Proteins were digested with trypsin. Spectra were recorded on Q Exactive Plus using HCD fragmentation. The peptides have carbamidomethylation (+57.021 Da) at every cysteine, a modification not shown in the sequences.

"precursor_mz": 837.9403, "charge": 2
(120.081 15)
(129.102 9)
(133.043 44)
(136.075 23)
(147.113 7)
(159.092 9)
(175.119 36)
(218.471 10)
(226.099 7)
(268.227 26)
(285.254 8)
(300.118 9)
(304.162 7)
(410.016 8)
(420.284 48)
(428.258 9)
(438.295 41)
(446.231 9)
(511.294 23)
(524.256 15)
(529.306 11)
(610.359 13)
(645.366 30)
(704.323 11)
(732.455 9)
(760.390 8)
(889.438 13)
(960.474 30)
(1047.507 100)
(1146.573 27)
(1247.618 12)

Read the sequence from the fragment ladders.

In neutral form, the 2+ precursor at m/z 837.9403 has a mass of 1673.866 Da.

The y-ion series, read from the C-terminus, with a start of 19.018 (water plus a proton):
y1 175.119: +156.101 = R
y2 304.162: +129.043 = E
y4 446.231: +142.069 = possibly A + A
y6 645.366: +199.135 = a gap that fits A + K (order open)
y7 760.390: +115.024 = D
y8 889.438: +129.048 = E
y9 960.474: +71.036 = A
y10 1047.507: +87.033 = S
y11 1146.573: +99.066 = V
y12 1247.618: +101.045 = T
Spacing between the final y ion and MH+: 427.26 = a stretch that the mass alone does not identify

b series, read from the N-terminus, starting from a proton (1.007):
b1 268.227: +267.220 = G with the terminal +210.20
b2 428.258: +160.031 = C(+57.02)
b3 529.306: +101.048 = T

The steps fix (myr)-GCTVSAED[199.135 Da][142.069 Da]ER, where a mass stands for residues that they leave open.

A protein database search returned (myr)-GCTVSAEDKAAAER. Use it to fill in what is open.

- KA: calculated 199.132, observed 199.135
- AA: calculated 142.074, observed 142.069
Its calculated mass is 1673.866 Da, and the precursor gives 1673.866.

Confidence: 0.90
Fragment matches: y1 at 175.119; y2 at 304.162; y4 at 446.231; y6 at 645.366; y7 at 760.390; y8 at 889.438; y9 at 960.474; y10 at 1047.507; y10++ at 524.256; y11 at 1146.573; y12 at 1247.618; y13++ at 704.323; b1 at 268.227; b2 at 428.258; b3 at 529.306; b3-H2O at 511.294; b4-H2O at 610.359; imm. C(cam) at 133.043